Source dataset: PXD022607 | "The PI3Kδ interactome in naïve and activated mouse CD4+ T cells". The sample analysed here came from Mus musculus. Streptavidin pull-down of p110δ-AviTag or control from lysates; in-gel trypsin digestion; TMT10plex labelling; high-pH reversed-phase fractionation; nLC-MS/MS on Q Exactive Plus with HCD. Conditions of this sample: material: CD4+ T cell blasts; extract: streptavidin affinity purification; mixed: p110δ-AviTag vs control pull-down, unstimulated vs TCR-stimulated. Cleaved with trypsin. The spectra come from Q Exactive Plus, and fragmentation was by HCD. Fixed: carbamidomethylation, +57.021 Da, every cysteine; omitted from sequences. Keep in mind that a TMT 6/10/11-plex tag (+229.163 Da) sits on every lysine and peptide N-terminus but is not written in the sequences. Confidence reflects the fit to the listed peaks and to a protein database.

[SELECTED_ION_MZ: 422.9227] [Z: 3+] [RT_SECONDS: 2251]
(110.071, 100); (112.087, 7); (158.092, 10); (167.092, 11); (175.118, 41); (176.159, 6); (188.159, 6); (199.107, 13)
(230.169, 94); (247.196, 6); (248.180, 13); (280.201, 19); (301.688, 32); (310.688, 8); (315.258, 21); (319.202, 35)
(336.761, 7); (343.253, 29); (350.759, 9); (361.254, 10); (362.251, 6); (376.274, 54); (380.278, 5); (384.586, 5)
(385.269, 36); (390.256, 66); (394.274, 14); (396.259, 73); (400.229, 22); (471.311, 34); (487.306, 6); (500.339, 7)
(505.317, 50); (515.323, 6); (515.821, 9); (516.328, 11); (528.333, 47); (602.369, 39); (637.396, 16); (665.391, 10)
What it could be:
#1 LQGHPEK [confident, 99%]
Chemical formula: C51[13C]8H97N13[15N]2O15; Bond coverage: 6 of 6; From protein: CASP8-associated protein 2 (Casp8ap2, Q9WUF3); Location: 278-284; Species: Mus musculus; Precursor neutral mass: 1265.746 Da
Peak annotations:
ion	m/z
immonium H	110.07
whole tag	230.17
y3²⁺	301.69
a1	315.26
b1	343.25
y1	376.27
b2	471.31
y2-H2O	487.31
a3	500.34
y2	505.32
b3	528.33
y3	602.37
a4	637.40
b4	665.39